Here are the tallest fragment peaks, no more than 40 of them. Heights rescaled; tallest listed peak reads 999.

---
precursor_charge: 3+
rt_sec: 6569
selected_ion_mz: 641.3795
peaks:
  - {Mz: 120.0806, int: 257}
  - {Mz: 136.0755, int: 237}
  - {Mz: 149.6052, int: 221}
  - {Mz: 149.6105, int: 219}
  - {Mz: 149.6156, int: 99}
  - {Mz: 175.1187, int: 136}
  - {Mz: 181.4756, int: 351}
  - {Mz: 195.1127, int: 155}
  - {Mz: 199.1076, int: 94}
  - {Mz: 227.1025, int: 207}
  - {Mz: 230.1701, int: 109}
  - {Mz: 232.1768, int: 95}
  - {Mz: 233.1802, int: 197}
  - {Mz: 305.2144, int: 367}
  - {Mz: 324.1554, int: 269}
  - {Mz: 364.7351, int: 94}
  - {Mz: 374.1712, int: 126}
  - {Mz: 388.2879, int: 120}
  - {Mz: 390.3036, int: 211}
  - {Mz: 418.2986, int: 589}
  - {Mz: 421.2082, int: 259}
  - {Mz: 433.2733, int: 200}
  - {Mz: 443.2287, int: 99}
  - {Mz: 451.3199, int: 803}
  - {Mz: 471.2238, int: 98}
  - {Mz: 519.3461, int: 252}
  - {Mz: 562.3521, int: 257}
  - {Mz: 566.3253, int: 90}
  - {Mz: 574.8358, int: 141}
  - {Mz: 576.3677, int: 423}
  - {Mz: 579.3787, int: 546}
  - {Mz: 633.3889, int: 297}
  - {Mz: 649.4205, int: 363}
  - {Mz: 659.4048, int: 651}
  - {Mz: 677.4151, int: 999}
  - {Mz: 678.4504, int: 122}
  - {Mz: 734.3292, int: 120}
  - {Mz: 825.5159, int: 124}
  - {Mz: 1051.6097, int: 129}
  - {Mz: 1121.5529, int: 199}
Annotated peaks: {"451.32": "y1 +K(+304.21)", "579.38": "y2 +Q", "678.45": "y3 +V", "825.52": "y4 +F", "1051.61": "y6 +PE", "574.84": "y7++ +P", "418.30": "b1 +(+304.21)-I", "519.35": "b2 +T", "576.37": "b3 +G", "677.42": "b4 +T", "562.35": "y2-NH3", "566.33": "y7-NH3++", "659.40": "b4-H2O", "390.30": "a1", "649.42": "a4", "195.11": "int. PP", "199.11": "int. TP", "227.10": "int. PE", "324.16": "int. PPE", "374.17": "int. PEF", "421.21": "int. PPPE", "471.22": "int. PPEF", "120.08": "immonium F", "305.21": "intact tag"}
Interpretation: (+304.21)-ITGTPPPEFVQK(+304.21) (0.99)
PTMs: a TMTpro tag on the N-terminus and a TMTpro tag on K12
Elemental formula: C77[13C]14H146N16[15N]4O24
Monoisotopic mass: 1921.1170 Da
Share of listed intensity explained: 73%
Bond coverage: 10 of 11
Protein match: Mitogen-activated protein kinase 12 (Mapk12, O08911)
Species: Mus musculus
Residues the ladder does not order: P7-E8

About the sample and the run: Species in the dataset: Homo sapiens and Mus musculus. Digested with trypsin. The instrument was Orbitrap Eclipse, and the fragmentation method was HCD.